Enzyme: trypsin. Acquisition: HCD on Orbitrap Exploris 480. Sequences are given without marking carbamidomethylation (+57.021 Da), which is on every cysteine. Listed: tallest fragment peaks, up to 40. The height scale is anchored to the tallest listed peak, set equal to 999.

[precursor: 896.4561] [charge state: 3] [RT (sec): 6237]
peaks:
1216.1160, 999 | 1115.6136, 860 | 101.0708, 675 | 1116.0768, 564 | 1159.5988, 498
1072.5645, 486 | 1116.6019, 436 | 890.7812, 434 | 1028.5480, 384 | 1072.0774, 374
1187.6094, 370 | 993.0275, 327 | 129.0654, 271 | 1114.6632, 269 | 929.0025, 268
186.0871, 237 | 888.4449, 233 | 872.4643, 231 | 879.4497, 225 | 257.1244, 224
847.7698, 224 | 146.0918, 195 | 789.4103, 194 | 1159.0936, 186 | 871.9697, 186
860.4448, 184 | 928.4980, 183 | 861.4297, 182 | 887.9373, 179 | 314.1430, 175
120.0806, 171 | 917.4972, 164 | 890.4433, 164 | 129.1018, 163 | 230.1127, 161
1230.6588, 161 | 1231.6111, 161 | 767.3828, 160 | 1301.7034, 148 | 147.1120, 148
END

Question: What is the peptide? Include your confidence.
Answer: AGQGGSSSAEIEALQAALEKAQSDLQK (high, 99%)

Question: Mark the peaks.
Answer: 101.07 is a2, 129.07 is b2, 129.10 is y1-H2O, 147.11 is y1, 186.09 is int GQ, 257.12 is b3, 314.14 is b4, 789.41 is y7, 871.97 is y16++, 872.46 is y16++ isotope, 890.44 is p-H2O+++, 890.78 is p-NH3+++, 917.50 is y8, 928.50 is y17++, 929.00 is y17++ isotope, 993.03 is y18++, 1028.55 is y19++, 1072.08 is y20++, 1159.09 is y22++, 1159.60 is y22++ isotope, 1187.61 is y23++, 1216.12 is y24++, 1230.66 is y11, 1301.70 is y12

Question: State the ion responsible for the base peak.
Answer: m/z 1216.1160 is identified as y24++, representing the last 24 residues (GGSSSAEIEALQAALEKAQSDLQK), charge 2+.

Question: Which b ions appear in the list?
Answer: b2, b3 and b4.

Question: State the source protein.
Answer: Cell surface protein (DWZ32_08305, A0AB37ME81, Bacteroides intestinalis), residues 87 to 113; the same sequence is also encoded elsewhere (other genes: 1).